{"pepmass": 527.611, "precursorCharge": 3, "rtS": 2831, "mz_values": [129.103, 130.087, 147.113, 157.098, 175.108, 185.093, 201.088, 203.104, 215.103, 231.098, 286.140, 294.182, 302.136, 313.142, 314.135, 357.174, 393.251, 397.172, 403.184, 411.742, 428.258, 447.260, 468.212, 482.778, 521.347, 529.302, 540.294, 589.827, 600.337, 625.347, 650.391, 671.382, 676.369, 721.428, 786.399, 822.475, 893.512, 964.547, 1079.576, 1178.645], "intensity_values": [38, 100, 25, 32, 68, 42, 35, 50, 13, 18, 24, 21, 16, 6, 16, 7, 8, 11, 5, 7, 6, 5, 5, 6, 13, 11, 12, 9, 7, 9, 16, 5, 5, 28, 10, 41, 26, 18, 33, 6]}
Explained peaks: [(147.113, "y1"), (294.182, "y2"), (393.251, "y3"), (521.347, "y4"), (650.391, "y5"), (721.428, "y6"), (822.475, "y7"), (411.742, "y7^2"), (893.512, "y8"), (447.260, "y8^2"), (964.547, "y9"), (482.778, "y9^2"), (1079.576, "y10"), (540.294, "y10^2"), (1178.645, "y11"), (589.827, "y11^2"), (625.347, "y12^2"), (203.104, "b2"), (403.184, "b4"), (129.103, "y1-18"), (130.087, "y1-17"), (185.093, "b2-18"), (314.135, "b3-18"), (175.108, "a2"), (201.088, "internal-EA"), (215.103, "internal-VD"), (231.098, "internal-TE"), (286.140, "internal-AVD"), (302.136, "internal-TEA")]
Plausible peptides:
  TTEAVDAATAEKVFK, 99%
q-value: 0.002 | Source protein: Immunoglobulin G-binding protein G (spg, P06654) | Position in protein: 243-257 | Organism: Streptococcus sp. | Observed mass: 1579.811 Da | Cleavage: one end was not made by the enzyme

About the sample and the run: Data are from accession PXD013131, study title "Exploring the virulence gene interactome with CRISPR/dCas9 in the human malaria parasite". Taxon: Plasmodium falciparum 3D7. Sample details: strain: 3D7. For digestion, trypsin was used. The instrument was Q Exactive HF-X, and the fragmentation method was HCD.